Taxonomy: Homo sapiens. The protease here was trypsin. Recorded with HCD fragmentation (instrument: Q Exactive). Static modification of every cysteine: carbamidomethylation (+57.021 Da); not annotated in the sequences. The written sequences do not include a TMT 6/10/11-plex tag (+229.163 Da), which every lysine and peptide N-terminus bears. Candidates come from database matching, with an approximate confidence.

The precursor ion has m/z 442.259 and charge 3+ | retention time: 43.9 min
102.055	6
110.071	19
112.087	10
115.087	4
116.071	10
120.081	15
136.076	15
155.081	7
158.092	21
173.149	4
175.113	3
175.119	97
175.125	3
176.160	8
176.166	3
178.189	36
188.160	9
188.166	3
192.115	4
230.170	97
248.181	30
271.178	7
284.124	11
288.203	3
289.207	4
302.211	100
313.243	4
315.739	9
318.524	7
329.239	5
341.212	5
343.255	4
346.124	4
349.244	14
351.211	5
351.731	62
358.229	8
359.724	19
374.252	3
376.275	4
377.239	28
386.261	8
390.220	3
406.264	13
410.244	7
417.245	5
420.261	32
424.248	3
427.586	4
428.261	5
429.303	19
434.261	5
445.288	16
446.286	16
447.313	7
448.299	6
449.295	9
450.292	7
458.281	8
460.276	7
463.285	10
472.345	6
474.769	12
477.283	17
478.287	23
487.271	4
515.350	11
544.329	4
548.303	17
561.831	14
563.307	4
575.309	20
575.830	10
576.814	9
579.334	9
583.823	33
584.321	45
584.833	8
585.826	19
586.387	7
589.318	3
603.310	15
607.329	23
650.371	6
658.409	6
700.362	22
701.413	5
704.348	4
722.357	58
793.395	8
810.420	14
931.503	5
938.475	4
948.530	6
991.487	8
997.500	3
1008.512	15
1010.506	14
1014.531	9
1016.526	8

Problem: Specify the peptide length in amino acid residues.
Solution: A total of 7 residues.

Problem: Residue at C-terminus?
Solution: The residue is arginine (R).

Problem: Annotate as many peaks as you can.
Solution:
y1 +R	175.119
y3^2 +AK	302.211
y4^2 +D	359.724
y5^2 +E	424.248
y6 +T	948.530
y6^2	474.769
b1 +F	377.239
b2 +T	478.287
b3 +E	607.329
b4 +D	722.357
b5 +A	793.395
b6^2 +K	575.830
y1-17	158.092
y2-17	515.350
y3-17	586.387
y4-17	701.413
y4-17^2	351.211
y6-17	931.503
b2-18	460.276
b3-18	589.318
b4-18	704.348
a1	349.244
a2	450.292
a3	579.334
TED internal	346.124
DAK internal	544.329
imm. E	102.055
imm. R-17	112.087
imm. F	120.081
whole tag	230.170

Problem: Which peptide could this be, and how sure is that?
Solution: FTEDAKR
Assignment confidence: near certain, 99%

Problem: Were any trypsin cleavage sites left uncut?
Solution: Missed cleavages: 1; C-terminal to K6.

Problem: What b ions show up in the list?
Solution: b1, b2, b3, b4, b5 and b6.

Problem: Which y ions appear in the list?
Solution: y1, y3, y4, y5 and y6.